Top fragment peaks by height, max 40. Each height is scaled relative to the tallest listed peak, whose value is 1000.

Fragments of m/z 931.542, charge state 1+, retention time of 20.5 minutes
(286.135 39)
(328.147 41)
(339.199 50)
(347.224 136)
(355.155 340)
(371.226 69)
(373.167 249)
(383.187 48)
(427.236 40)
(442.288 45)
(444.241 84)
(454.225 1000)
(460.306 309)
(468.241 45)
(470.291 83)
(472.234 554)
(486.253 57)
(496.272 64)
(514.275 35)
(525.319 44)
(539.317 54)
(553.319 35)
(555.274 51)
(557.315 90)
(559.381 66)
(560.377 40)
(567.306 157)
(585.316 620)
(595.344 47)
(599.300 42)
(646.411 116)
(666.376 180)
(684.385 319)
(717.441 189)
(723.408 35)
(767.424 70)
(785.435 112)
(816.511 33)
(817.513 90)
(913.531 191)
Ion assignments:
286.135,b3
347.224,y3
355.155,b4-H2O
371.226,ASVI internal
373.167,b4
444.241,a5
454.225,b5-H2O
460.306,y4
472.234,b5
557.315,a6
559.381,y5
560.377,y5 13C
567.306,b6-H2O
585.316,b6
646.411,y6
666.376,b7-H2O
684.385,b7
717.441,y7
767.424,b8-H2O
785.435,b8
816.511,y8
913.531,p-H2O
Rank 1: DVASVIVTK
Certainty: 99%
Elemental formula: C41H74N10O14
Bonds covered: 8 of 8
Organism: Homo sapiens
Order taken from the database: none

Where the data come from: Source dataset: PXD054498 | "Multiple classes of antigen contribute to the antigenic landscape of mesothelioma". Material from Homo sapiens was analysed. Sample details: material: pleural effusion cells; clinical group: epithelioid malignant pleural mesothelioma; extract: HLA class I peptides (W6/32 immunoprecipitation). Protease: none. Instrument | Bruker Daltonics timsTOF series.